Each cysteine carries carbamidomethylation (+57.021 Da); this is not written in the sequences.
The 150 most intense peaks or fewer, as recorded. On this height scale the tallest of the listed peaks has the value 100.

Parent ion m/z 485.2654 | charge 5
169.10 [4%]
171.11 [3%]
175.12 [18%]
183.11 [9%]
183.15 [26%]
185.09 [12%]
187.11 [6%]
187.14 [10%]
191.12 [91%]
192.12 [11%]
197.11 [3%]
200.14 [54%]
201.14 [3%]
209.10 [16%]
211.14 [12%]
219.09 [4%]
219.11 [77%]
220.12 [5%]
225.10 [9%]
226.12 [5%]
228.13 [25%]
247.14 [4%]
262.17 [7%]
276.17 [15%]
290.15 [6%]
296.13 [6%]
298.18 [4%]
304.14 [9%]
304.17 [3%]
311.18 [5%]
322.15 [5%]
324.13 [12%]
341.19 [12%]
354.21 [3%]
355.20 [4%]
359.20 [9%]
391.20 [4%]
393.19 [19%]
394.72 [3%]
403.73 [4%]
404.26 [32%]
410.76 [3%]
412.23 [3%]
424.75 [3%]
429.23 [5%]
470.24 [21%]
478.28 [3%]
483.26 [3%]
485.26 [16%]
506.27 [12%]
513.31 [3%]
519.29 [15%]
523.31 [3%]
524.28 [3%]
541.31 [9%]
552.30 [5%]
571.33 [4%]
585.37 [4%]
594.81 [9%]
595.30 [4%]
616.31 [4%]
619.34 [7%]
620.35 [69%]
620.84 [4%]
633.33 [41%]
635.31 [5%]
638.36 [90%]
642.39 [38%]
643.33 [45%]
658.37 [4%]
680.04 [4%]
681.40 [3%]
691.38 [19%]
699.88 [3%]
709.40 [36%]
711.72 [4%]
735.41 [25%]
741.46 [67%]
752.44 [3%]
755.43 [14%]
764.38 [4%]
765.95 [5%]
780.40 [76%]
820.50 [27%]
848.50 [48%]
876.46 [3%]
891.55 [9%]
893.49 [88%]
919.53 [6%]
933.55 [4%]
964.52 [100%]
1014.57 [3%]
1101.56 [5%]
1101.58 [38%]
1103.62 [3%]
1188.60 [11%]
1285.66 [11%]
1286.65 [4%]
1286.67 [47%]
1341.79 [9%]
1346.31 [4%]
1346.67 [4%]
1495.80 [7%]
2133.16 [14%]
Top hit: FAAPSRPLSPLPSHALFNDKTR, near certain, 99%
PTMs: none
Molecular formula: C110H172N32O30
Calculated mass: 2421.2917 Da
Precursor mass error: -0.5 ppm
Share of listed intensity explained: 59%
Backbone bonds with an ion: 15 of 21
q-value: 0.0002
From protein: ATP citrate synthase (BJF96_g365, A0A2J8D2Y1)
Taxon: Verticillium dahliae
Measured neutral mass: 2421.291 Da
Assigned peaks: 175.12: y_1, 276.17: y_2, 404.26: y_3, 519.29: y_4, 633.33: y_5, 780.40: y_6, 893.49: y_7, 964.52: y_8, 1101.58: y_9, 1188.60: y_10, 594.81: y_10^2+, 1285.66: y_11, 643.33: y_11^2+, 429.23: y_11^3+, 699.88: y_12^2+, 1495.80: y_13, 2133.16: y_19, 711.72: y_19^3+, 735.41: y_20^3+, 219.11: b_2, 290.15: b_3, 616.31: y_5-17, 876.46: y_7-17, 412.23: b_8-17^2+, 191.12: a_2, 485.26: precursor^5+, 169.10: AP internal, 183.15: PL-28 internal, 185.09: PS internal, 209.10: HA internal, 211.14: PL internal, 225.10: SH internal, 296.13: SHA internal, 298.18: PLS internal, 304.14: PSH-18 internal, 322.15: PSH internal, 341.19: PSR internal, 393.19: PSHA internal, 506.27: PSHAL internal, 638.36: PSRPLS internal, 192.12: a_2 iso1, 220.12: b_2 iso1

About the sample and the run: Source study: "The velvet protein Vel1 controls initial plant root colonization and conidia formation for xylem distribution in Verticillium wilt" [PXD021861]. The sample was taken from Verticillium dahliae JR2. Sample conditions: strain: JR2; material: mycelium; medium: potato dextrose medium; time: 72 h growth; extract: GFP-Trap affinity pull-down. Digestion enzyme: trypsin. The experiment used Q Exactive HF as its mass spectrometer. Fragment peaks have been charge-reduced to 1+ wherever their charge could be determined.